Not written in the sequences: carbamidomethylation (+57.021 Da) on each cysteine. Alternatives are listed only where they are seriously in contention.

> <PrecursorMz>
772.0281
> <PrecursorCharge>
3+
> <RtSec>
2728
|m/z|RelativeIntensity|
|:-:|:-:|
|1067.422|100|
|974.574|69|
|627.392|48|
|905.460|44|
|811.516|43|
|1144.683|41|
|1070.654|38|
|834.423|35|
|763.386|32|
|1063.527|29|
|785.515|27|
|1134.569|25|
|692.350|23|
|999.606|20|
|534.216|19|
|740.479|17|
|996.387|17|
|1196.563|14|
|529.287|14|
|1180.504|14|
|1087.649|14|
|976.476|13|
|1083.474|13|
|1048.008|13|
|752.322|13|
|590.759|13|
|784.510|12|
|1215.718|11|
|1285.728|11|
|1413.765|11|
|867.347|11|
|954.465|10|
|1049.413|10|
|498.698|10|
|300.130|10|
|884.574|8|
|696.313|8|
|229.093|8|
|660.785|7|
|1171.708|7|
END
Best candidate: HSPDSEVDEAIASAAAAYPAWR - 99%
Mods: none
Chemical formula: C101H148N28O35
Calculated mass: 2313.0662 Da
Mass error: -1.6 ppm
Intensity explained: 47%
Bonds covered: 11 of 21
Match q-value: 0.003
Measured neutral mass: 2313.062 Da
Termini: one end was not made by the enzyme
Order not fixed by the main ion series: H1-V7, S13-A14, P19-R22
Fragment assignments: 529.287 [y4+], 692.350 [y5+], 763.386 [y6+], 834.423 [y7+], 905.460 [y8+], 1063.527 [y10+], 1134.569 [y11+], 752.322 [b7+], 867.347 [b8+], 996.387 [b9+], 498.698 [b9++], 1067.422 [b10+], 534.216 [b10++], 1180.504 [b11+], 590.759 [b11++], 1049.413 [b10-H2O+], 660.785 [b13-H2O++]

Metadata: Source species: Polytomella sp. SAG 198.80. Sample conditions: strain: SAG 198.80; material: cells; medium: HBP medium with butyrate (1 gC/L); time: exponential growth phase. Peptides were generated by digestion with trypsin. Measured on Q Exactive HF.